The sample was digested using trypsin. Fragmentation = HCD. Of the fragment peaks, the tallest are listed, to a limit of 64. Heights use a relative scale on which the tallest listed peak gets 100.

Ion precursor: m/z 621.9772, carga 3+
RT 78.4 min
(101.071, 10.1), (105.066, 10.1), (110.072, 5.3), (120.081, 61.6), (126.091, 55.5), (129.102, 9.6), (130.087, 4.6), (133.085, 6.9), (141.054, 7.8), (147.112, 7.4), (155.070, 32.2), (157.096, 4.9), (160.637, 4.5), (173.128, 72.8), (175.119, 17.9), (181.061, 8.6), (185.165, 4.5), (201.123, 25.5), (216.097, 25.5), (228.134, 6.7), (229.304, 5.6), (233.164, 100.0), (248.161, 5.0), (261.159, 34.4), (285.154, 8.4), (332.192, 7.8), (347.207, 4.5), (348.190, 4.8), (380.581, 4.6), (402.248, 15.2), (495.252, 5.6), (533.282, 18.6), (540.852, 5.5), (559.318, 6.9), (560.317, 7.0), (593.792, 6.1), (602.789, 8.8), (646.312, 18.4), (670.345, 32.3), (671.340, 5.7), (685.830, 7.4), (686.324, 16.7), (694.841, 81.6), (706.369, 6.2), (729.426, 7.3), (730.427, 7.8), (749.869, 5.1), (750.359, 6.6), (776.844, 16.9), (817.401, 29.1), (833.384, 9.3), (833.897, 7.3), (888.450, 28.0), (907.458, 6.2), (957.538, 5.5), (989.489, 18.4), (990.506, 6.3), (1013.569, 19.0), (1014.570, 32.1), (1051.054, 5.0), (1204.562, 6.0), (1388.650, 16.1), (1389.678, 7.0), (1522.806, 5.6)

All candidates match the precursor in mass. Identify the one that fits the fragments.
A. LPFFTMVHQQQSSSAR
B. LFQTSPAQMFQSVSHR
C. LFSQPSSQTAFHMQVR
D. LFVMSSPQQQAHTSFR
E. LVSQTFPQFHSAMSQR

Select C (LFSQPSSQTAFHMQVR). Matched b and y ions by option: 1 for A, 2 for B, 14 for C, 2 for D and 1 for E.

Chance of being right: 99%
Ion assignments: 101.071 imm. Q, 110.072 imm. H, 120.081 imm. F, 175.119 y1, 216.097 internal SQ, 228.134 internal QV, 233.164 a2, 261.159 b2, 348.190 b3, 402.248 y3, 495.252 y8 2+, 533.282 y4, 593.792 y10-H2O 2+, 602.789 y10 2+, 646.312 y11 2+, 670.345 y5, 685.830 y12-H2O 2+, 686.324 y12-NH3 2+, 694.841 y12 2+, 749.869 y13-H2O 2+, 750.359 y13-NH3 2+, 817.401 y6, 888.450 y7, 989.489 y8, 1388.650 y12